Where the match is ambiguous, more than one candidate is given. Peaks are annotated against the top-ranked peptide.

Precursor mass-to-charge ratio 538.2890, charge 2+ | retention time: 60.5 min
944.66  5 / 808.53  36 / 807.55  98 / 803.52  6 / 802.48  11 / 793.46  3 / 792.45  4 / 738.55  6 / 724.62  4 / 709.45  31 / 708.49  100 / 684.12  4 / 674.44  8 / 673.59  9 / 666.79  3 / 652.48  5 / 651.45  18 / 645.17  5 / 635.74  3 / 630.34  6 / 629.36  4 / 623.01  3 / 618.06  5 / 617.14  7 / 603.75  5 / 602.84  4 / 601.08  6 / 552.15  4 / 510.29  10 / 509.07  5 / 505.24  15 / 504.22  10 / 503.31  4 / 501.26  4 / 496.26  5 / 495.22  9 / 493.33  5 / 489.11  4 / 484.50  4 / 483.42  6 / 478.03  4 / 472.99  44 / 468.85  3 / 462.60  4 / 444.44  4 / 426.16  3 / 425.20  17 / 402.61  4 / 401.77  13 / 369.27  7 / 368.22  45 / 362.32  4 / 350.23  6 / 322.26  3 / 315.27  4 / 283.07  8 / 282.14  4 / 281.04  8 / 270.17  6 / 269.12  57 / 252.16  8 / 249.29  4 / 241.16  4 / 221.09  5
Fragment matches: {"a2": 241.16, "b2": 269.12, "b3-18": 350.23, "b3": 368.22, "b3 isotope": 369.27, "y3 or b4": 425.20, "y8^2": 472.99, "a5": 510.29, "y5 or b6": 651.45, "y6": 708.49, "y6 isotope": 709.45, "y7": 807.55, "y7 isotope": 808.53, "y8": 944.66}
Top hit: MHVGLLYSR
Match confidence: 0.99
Mods: none
Formula: C48H78N14O12S
Monoisotopic mass: 1074.5644 Da
Mass error: -0.9 ppm
Explained intensity: 64%
Protein match: Lysine biosynthesis protein LysX (lysX, A0A558G954)
Measured neutral mass: 1074.563 Da
Order taken from the database: G4-R9

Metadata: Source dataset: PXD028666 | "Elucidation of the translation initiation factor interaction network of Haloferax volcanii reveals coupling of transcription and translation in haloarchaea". The sample originates from Haloferax volcanii. Conditions of this sample: material: cytoplasmic extract, nickel affinity eluate; extract: His6-tag co-affinity isolation, tryptic digest. Digestion was done with trypsin. MS instrument: LTQ Orbitrap Velos | fragmentation: CID. Expect fragment mass errors of up to 0.5 m/z.